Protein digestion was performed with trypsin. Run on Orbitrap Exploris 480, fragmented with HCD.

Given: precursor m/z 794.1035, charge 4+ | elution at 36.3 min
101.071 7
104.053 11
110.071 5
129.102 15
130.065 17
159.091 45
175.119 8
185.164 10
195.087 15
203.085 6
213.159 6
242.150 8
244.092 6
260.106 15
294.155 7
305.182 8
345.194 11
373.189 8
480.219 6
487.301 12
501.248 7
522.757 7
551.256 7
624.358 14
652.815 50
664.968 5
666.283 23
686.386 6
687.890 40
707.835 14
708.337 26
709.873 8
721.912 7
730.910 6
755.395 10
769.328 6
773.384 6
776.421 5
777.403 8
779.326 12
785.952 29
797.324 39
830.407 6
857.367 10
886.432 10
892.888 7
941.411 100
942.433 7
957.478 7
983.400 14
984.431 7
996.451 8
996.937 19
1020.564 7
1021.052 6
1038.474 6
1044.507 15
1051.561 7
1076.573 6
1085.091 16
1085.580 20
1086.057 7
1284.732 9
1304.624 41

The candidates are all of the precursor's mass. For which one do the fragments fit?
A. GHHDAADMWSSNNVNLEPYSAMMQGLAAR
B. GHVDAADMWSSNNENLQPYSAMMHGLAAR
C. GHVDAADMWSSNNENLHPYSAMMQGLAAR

Choice B, GHVDAADMWSSNNENLQPYSAMMHGLAAR.

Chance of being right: 99%
Peak assignments: 101.071 -> immonium Q, 104.053 -> immonium M, 110.071 -> immonium H, 159.091 -> immonium W, 175.119 -> y1+, 195.087 -> b2+, 203.085 -> int(AM), 242.150 -> int(LQ), 244.092 -> int(NE), 294.155 -> b3+, 480.219 -> b5+, 487.301 -> y5+, 522.757 -> y10++, 551.256 -> b6+, 624.358 -> y6+, 652.815 -> y12++, 666.283 -> b7+, 707.835 -> y13-H2O++, 708.337 -> y13-NH3++, 755.395 -> y7+, 769.328 -> a8+, 773.384 -> y14++, 797.324 -> b8+, 830.407 -> y15++, 886.432 -> y8+, 957.478 -> y9+, 983.400 -> b9+, 1044.507 -> y10+, 1304.624 -> y12+